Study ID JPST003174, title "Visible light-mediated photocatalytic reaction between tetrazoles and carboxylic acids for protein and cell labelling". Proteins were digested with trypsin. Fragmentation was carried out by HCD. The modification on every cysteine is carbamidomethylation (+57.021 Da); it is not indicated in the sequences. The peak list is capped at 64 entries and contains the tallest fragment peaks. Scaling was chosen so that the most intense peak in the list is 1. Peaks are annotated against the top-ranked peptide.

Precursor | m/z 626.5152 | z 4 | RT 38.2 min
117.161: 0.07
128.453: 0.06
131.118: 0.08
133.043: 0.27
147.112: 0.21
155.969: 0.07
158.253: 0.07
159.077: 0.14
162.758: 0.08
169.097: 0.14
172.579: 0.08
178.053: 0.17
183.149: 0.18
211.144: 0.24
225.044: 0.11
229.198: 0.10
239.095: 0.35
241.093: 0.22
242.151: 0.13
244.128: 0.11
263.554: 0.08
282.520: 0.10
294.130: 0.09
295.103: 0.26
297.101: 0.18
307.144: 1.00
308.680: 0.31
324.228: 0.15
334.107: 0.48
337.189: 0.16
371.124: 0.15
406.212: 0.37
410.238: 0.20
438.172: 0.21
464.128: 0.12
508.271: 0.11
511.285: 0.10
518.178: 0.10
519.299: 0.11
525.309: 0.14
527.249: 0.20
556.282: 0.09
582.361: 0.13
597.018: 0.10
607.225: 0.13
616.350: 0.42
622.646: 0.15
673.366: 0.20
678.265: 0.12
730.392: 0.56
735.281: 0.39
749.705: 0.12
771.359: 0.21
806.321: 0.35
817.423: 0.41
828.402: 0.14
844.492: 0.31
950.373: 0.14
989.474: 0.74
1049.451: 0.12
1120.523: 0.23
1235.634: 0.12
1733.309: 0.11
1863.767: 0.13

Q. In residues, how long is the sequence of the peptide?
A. It has 25 residues.

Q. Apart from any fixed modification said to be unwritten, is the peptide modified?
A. Yes, this peptide carries oxidation on M3.

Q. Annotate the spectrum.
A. 147.11 [y1 +K], 307.14 [y2 +C], 406.21 [y3 +V], 519.30 [y4 +L], 616.35 [y5 +P], 308.68 [y5²⁺], 673.37 [y6 +G], 337.19 [y6²⁺], 730.39 [y7 +G], 817.42 [y8 +S], 989.47 [y10 +GD], 1120.52 [y11 +M], 334.11 [b3 +DAM(+15.99)], 607.23 [b5 +IC], 678.27 [b6 +A], 735.28 [b7 +G], 806.32 [b8 +A], 950.37 [b10 +SG], 1049.45 [b11 +V], 159.08 [a2], 183.15 [int. PL-CO], 211.14 [int. PL], 244.13 [int. SGV], 464.13 [int. CMGD], 133.04 [imm(C(cam))]

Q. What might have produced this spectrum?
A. DAM(+15.99)ICAGASGVSSCMGDSGGPLVCK, firm

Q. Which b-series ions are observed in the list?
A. b3, b5, b6, b7, b8, b10 and b11.

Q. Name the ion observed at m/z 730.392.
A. The peak at m/z 730.392 belongs to y7, i.e. the last 7 residues (GGPLVCK), charge 1+.

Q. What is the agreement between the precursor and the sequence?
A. The error is 0.0 ppm relative to the theoretical m/z of 626.5152.